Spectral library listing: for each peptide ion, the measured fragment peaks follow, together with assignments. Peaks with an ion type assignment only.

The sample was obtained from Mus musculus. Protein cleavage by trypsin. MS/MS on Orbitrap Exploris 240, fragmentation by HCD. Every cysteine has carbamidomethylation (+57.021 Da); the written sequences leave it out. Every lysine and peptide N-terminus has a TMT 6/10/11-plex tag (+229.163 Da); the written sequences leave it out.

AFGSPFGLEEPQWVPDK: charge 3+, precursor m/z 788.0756
<120.079, 1> = imm. F
<143.116, 2> = GL-CO internal
<159.089, 20> = imm. W
<171.110, 4> = GL internal
<198.120, 5> = PQ-CO internal
<226.115, 32> = PQ internal
<230.166, 13> = intact tag
<241.078, 2> = EE-H2O internal
<243.130, 2> = LE internal
<259.088, 3> = EE internal
<273.208, 2> = a1
<287.146, 2> = QW-CO internal
<294.677, 6> = y3++
<301.202, 8> = b1
<302.145, 4> = PFG internal
<315.141, 1> = QW internal
<337.145, 4> = EPQ-H2O internal
<355.156, 1> = EPQ internal
<376.270, 35> = y1
<412.191, 12> = PQW internal
<420.275, 1> = a2
<448.268, 5> = b2
<491.295, 10> = y2
<505.288, 9> = b3
<511.258, 4> = PQWV internal
<544.266, 1> = PFGLE internal
<564.326, 6> = a4
<574.308, 6> = b4-H2O
<588.346, 100> = y3
<592.320, 31> = b4
<673.308, 2> = PFGLEE internal
<687.412, 15> = y4
<808.439, 7> = a6
<836.436, 9> = b6
<865.464, 1> = a7
<873.489, 7> = y5
<893.456, 31> = b7
<978.541, 6> = a8
<984.519, 1> = y6-NH3
<1006.539, 10> = b8
<1098.595, 3> = y7
<1107.585, 2> = a9
<1135.577, 14> = b9
<1236.624, 5> = a10
<1264.619, 16> = b10
<1489.730, 1> = b12
Conf.: 99%

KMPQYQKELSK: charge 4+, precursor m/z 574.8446
<136.074, 9> = imm. Y
<230.166, 100> = intact tag
<294.213, 33> = b1++
<359.732, 37> = b2++
<376.270, 19> = y1
<463.301, 41> = y2
<472.287, 36> = b4++
<531.318, 6> = b7+++
<531.842, 15> = y5++
<553.817, 17> = b5++
<559.425, 5> = a1
<570.588, 15> = prec-NH3++++
<570.838, 11> = prec-NH3++++ iso1
<587.359, 5> = y6-NH3++
<587.419, 27> = b1
<595.870, 12> = y6++
<612.025, 7> = b9+++
<617.845, 15> = b6++
<677.400, 32> = y7++
<687.412, 6> = y4-H2O
<690.463, 8> = a2
<705.423, 44> = y4
<718.458, 20> = b2
<732.916, 11> = y8-NH3++
<741.428, 11> = y8++
<778.419, 5> = YQKE internal
<789.953, 55> = y9++
<855.472, 18> = y10++
<860.992, 6> = b8++
<874.482, 5> = PQYQK internal
<943.564, 10> = b4
<1003.526, 5> = PQYQKE internal
<1062.683, 4> = y5
<1106.630, 5> = b5
<1234.684, 6> = b6
Conf.: 99%

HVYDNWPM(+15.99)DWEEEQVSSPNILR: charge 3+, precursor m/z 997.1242
<110.070, 8> = imm. H
<136.074, 13> = imm. Y
<159.089, 54> = imm. W
<175.116, 26> = y1
<212.100, 15> = PN internal
<228.130, 4> = QV internal
<230.166, 52> = intact tag
<240.094, 9> = EQ-H2O internal
<245.092, 21> = PM(+15.99) internal
<258.104, 7> = EQ internal
<271.172, 5> = y2-NH3
<288.199, 10> = y2
<299.130, 8> = SPN internal
<302.109, 5> = DW internal
<325.182, 12> = PNI internal
<360.117, 44> = PM(+15.99)D internal
<367.223, 44> = b1
<429.713, 10> = b5++
<438.295, 5> = a2
<466.291, 42> = b2
<514.235, 5> = b6-NH3++
<522.750, 10> = b6++
<546.193, 10> = WPM(+15.99)D internal
<562.764, 7> = b7-NH3++
<595.346, 10> = y5-NH3
<612.373, 42> = y5
<629.352, 22> = b3
<675.234, 9> = PM(+15.99)DWE internal
<699.404, 24> = y6
<744.374, 45> = b4
<768.431, 13> = y7-H2O
<786.434, 82> = y7
<830.422, 13> = a5
<858.416, 100> = b5
<885.500, 45> = y8
<1013.559, 36> = y9
<1016.498, 50> = a6
<1044.491, 60> = b6
<1142.596, 27> = y10
<1253.633, 5> = y11-H2O
<1271.634, 28> = y11
<1382.665, 5> = y12-H2O
<1400.682, 19> = y12
<1586.760, 8> = y13
Conf.: 99%

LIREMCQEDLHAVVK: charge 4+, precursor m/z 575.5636
<110.070, 64> = imm. H
<181.106, 2> = HA-CO internal
<209.100, 3> = HA internal
<223.152, 2> = LH-CO internal
<230.166, 9> = intact tag
<251.146, 4> = LH internal
<322.182, 2> = LHA internal
<343.249, 1> = b1
<371.238, 1> = b4++
<376.270, 18> = y1
<391.753, 2> = y5++
<456.331, 1> = b2
<475.336, 22> = y2
<516.772, 3> = b6++
<580.800, 3> = b7++
<595.405, 1> = b3-NH3
<645.321, 5> = b8++
<645.439, 24> = y4
<693.825, 2> = b9-H2O++
<702.832, 100> = b9++
<724.445, 2> = b4-NH3
<759.373, 16> = b10++
<782.500, 1> = y5
<855.479, 1> = b5-NH3
<1404.662, 4> = b9
Conf.: 99%

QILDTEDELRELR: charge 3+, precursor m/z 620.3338
<112.085, 13> = imm. R-NH3
<158.090, 12> = y1-NH3
<175.116, 48> = y1
<199.068, 5> = DT-H2O internal
<217.079, 8> = DT internal
<229.115, 5> = LD internal
<230.166, 36> = intact tag
<245.073, 6> = ED internal
<271.172, 5> = y2-NH3
<287.172, 4> = y4++
<288.199, 59> = y2
<330.229, 17> = a1
<335.201, 5> = y5-NH3++
<343.714, 49> = y5++
<358.223, 63> = b1
<399.229, 31> = y3-H2O
<399.720, 6> = y6-NH3++
<408.234, 100> = y6++
<417.239, 20> = y3
<443.311, 9> = a2
<457.233, 10> = y7-NH3++
<465.746, 50> = y7++
<471.306, 61> = b2
<528.269, 10> = ELRE internal
<530.267, 4> = y8++
<556.311, 21> = y4-NH3
<580.790, 33> = y9++
<584.388, 28> = b3
<638.301, 4> = y10++
<669.393, 24> = y5-NH3
<686.419, 4> = y5
<694.843, 7> = y11++
<699.412, 82> = b4
<721.877, 8> = b10++
<751.384, 6> = y12++
<782.449, 8> = b5-H2O
<786.396, 8> = b11++
<798.433, 24> = y6-NH3
<800.459, 14> = b5
<815.460, 16> = y6
<901.506, 7> = a6
<912.477, 5> = b6-NH3
<913.459, 26> = y7-NH3
<929.498, 13> = b6
<930.486, 12> = y7
<1042.498, 8> = y8-NH3
<1044.524, 28> = b7
<1143.544, 7> = y9-NH3
<1173.565, 5> = b8
<1258.569, 8> = y10-NH3
<1371.656, 4> = y11-NH3
<1388.674, 4> = y11
Conf.: 99%

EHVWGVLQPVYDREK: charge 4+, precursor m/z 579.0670
<110.070, 12> = imm. H
<136.074, 4> = imm. Y
<157.095, 3> = GV internal
<159.089, 61> = imm. W
<169.131, 9> = PV-CO internal
<197.125, 5> = PV internal
<230.166, 17> = intact tag
<242.146, 7> = LQ internal
<244.104, 11> = WG internal
<248.636, 12> = b2++
<270.177, 4> = GVL internal
<298.168, 3> = b3++
<331.209, 18> = y3++
<343.171, 9> = VWG internal
<359.207, 33> = b1
<376.270, 10> = y1
<388.721, 2> = y4++
<391.208, 5> = b4++
<419.718, 76> = b5++
<455.254, 6> = y13++++
<468.270, 19> = a2
<469.250, 6> = b6++
<470.252, 7> = y5++
<475.211, 2> = PVYD internal
<487.300, 2> = y2-H2O
<496.264, 100> = b2
<505.311, 6> = y2
<519.785, 6> = y6++
<559.797, 4> = y7-NH3++
<567.336, 13> = a3
<568.310, 72> = y7++
<595.331, 45> = b3
<623.334, 8> = y8-H2O++
<623.827, 21> = y8-NH3++
<631.310, 2> = PVYDR internal
<632.339, 12> = y8++
<644.384, 5> = y3-NH3
<661.409, 8> = y3
<688.879, 23> = y9++
<738.412, 7> = y10++
<758.410, 3> = y11-NH3++
<759.408, 7> = y4-NH3
<766.923, 24> = y11++
<776.434, 2> = y4
<781.410, 5> = b4
<838.427, 18> = b5
<859.960, 7> = y12++
<909.497, 3> = y13++
<922.467, 10> = y5-NH3
<937.494, 6> = b6
<939.494, 5> = y5
<1021.536, 3> = y6-NH3
<1038.559, 3> = y6
<1118.585, 10> = y7-NH3
<1135.612, 31> = y7
<1246.645, 3> = y8-NH3
<1263.668, 4> = y8
Conf.: 99%